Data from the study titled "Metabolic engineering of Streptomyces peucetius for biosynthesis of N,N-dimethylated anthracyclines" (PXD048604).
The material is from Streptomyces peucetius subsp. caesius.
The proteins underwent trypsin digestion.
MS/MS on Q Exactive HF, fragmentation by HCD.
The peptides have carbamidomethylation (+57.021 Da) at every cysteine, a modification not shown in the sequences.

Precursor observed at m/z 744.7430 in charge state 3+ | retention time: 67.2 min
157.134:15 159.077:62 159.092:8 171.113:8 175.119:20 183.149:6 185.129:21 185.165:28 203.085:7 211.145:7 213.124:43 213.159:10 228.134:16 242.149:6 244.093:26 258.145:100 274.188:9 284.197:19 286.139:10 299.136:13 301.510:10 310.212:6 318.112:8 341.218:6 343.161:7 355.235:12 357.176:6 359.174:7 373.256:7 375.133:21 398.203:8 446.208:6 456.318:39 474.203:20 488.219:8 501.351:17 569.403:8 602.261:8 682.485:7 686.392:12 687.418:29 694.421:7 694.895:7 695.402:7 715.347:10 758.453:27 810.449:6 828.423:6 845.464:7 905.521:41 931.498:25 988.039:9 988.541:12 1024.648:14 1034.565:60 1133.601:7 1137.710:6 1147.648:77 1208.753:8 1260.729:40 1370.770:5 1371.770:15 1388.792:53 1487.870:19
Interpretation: SAVIGDAMVQILEFAGEKVVR, 99%
Modified residues: none
Calculated monoisotopic mass: 2231.1984 Da
Measured neutral mass: 2231.207 Da
Peak annotations:
157.134 15 unknown
159.077 62 b2+
159.092 8 unknown
171.113 8 int AV
175.119 20 y1+
183.149 6 unknown
185.129 21 unknown
185.165 28 int VI-CO
203.085 7 int AM
211.145 7 unknown
213.124 43 unknown
213.159 10 int VI
228.134 16 int VQ
242.149 6 int QI
244.093 26 int GDA
258.145 100 b3+
274.188 9 y2+
284.197 19 int AVI
286.139 10 int IGD
299.136 13 unknown
301.510 10 unknown
310.212 6 unknown
318.112 8 int DAM
341.218 6 int VQI
343.161 7 unknown
355.235 12 int QIL
357.176 6 int IGDA
359.174 7 int MVQ
373.256 7 y3+
375.133 21 int GDAM
398.203 8 unknown
446.208 6 unknown
456.318 39 unknown
474.203 20 unknown
488.219 8 unknown
501.351 17 y4+
569.403 8 unknown
602.261 8 unknown
682.485 7 unknown
686.392 12 y12-NH3++
687.418 29 y6+
694.421 7 unknown
694.895 7 y12++
695.402 7 y12++ iso1
715.347 10 unknown
758.453 27 y7+
810.449 6 unknown
828.423 6 unknown
845.464 7 y15++
905.521 41 y8+
931.498 25 y17++
988.039 9 y18++
988.541 12 y18++ iso1
1024.648 14 unknown
1034.565 60 y9+
1133.601 7 unknown
1137.710 6 unknown
1147.648 77 y10+
1208.753 8 unknown
1260.729 40 y11+
1370.770 5 y12-H2O+
1371.770 15 y12-NH3+
1388.792 53 y12+
1487.870 19 y13+